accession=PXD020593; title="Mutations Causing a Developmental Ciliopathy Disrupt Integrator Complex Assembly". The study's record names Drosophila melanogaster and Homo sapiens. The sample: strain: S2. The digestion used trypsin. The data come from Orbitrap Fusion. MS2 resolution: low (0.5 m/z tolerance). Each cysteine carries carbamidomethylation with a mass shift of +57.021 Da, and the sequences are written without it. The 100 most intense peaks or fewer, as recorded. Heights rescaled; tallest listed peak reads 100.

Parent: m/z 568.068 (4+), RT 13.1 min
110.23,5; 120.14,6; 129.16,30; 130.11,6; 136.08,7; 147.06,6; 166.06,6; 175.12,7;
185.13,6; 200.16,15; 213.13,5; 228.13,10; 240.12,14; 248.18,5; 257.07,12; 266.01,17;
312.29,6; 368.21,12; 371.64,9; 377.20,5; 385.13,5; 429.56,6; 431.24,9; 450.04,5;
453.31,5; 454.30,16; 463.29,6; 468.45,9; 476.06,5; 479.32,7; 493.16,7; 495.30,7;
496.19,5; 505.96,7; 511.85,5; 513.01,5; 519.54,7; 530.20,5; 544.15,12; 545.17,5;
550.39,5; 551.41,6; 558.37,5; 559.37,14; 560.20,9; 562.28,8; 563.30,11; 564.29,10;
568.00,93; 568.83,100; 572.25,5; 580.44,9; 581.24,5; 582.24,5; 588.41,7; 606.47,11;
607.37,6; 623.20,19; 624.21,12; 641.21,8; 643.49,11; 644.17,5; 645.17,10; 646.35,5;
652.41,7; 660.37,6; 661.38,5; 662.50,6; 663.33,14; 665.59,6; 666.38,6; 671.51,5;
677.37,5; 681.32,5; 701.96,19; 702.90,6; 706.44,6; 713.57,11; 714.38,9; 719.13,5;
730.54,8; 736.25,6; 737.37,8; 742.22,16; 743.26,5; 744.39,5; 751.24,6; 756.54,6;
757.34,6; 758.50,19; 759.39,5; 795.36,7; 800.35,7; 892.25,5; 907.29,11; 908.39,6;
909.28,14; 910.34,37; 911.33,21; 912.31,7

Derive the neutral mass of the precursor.
That works out to 2268.243 Da: (m/z − 1.00728) × 4.

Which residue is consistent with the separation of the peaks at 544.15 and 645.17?
Peak-to-peak difference 101.02; matches threonine (T), residue mass 101.05.

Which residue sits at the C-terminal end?
Arginine (R).

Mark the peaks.
175.12 y1, 257.07 b2, 385.13 b3, 431.24 y3, 513.01 b4, 544.15 y4, 545.17 y4 isotope, 588.41 y10(2+), 623.20 b5-18 or y16-18(3+), 641.21 b5, 645.17 y5, 646.35 y5 isotope, 652.41 y11(2+), 701.96 y12(2+), 736.25 b6-18, 742.22 y6, 743.26 y6 isotope, 758.50 y13(2+), 910.34 y8, 911.33 y8 isotope

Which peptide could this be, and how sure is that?
QQQQQILVQHKPAPTLQQR
Estimated confidence: 99%
Other candidates: none found

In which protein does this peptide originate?
Negative elongation factor A (Nelf-A, Q86NP2, Drosophila melanogaster), residues 1080 to 1098.

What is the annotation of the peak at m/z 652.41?
m/z: 652.41 | Ion: y11(2+) | Description: the last 11 residues (QHKPAPTLQQR), charge 2+